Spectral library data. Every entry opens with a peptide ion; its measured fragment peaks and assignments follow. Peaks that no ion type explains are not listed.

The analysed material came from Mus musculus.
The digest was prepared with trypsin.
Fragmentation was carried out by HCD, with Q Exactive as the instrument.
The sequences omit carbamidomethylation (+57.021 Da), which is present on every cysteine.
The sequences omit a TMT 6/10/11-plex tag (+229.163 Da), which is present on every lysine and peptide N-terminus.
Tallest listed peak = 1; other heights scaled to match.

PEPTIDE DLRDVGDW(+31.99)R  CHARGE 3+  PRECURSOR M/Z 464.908
112.087 0.158 "R-NH3 immonium"
158.093 0.124 "y1-NH3+"
173.056 0.030 "int GD"
175.119 0.209 "y1+"
187.108 0.081 "int DV-CO"
215.103 0.027 "int DV"
230.170 0.187 "whole tag"
270.193 0.069 "int LR"
307.695 0.108 "b3++"
345.197 1.000 "b1+"
356.695 0.045 "b4-NH3++"
365.209 0.161 "b4++"
376.162 0.572 "y2-NH3+"
385.220 0.112 "int LRD"
393.188 0.821 "y2+"
430.287 0.053 "a2+"
443.255 0.042 "b6++"
458.281 0.115 "b2+"
500.767 0.265 "b7++"
508.216 0.031 "y3+"
524.763 0.262 "y8++"
565.237 0.183 "y4+"
597.356 0.071 "b3-NH3+"
664.306 0.145 "y5+"
712.383 0.183 "b4-NH3+"
779.331 0.097 "y6+"
Match probability: 0.90

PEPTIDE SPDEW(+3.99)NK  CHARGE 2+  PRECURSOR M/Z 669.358
185.092 0.021 "int PD-CO"
213.087 0.045 "int PD"
230.170 1.000 "whole tag"
289.207 0.250 "a1+"
317.202 0.346 "b1+"
342.130 0.026 "int PDE"
376.276 0.191 "y1+"
473.291 0.030 "y2-NH3+"
490.319 0.133 "y2+"
529.282 0.278 "b3+"
532.205 0.023 "int PDEW(+3.99)"
630.330 0.023 "a4+"
658.326 0.054 "b4+"
660.355 0.023 "parent-H2O++"
660.850 0.032 "parent-NH3++"
663.366 0.084 "y3-NH3+"
680.393 0.091 "y3+"
791.427 0.031 "y4-H2O+"
809.436 0.128 "y4+"
848.398 0.039 "b5+"
924.464 0.028 "y5+"
962.438 0.030 "b6+"
1004.494 0.021 "y6-NH3+"
1021.516 0.173 "y6+"
Match probability: 0.90